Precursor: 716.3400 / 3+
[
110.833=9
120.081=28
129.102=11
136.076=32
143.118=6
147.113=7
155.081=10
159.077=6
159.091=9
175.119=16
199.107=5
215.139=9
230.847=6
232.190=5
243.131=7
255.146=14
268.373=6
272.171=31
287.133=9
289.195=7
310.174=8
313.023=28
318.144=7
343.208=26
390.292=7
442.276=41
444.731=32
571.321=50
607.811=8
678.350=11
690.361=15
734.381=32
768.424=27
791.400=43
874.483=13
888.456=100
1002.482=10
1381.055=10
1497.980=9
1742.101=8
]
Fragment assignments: y8+ 888.456; y5+ 571.321; y7+ 791.400; y4+ 442.276; y6+ 734.381; y8++ 444.731; Imm-Y 136.076; y2+ 272.171; y3+ 343.208; y1+ 175.119; y2-NH3+ 255.146; int. PG 155.081; b3+ 287.133; int. LE-CO 215.139; Imm-W 159.091; int. LE 243.131; int. PGY 318.144; b2+ 159.077
Rank 1: ASQLDAWLEMNPGYEVAPR - probable
PTMs: none; Precursor mass error: -8.0 ppm; Bond coverage: 10 of 18; From protein: SWI/SNF-related matrix-associated actin-dependent regulator of chromatin subfamily A member 2 (SMARCA2, P51531); Order not fixed by the main ion series: A1-S2, L4-N11

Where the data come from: The specimen is from Homo sapiens. enzyme=trypsin. The spectra were recorded with HCD fragmentation.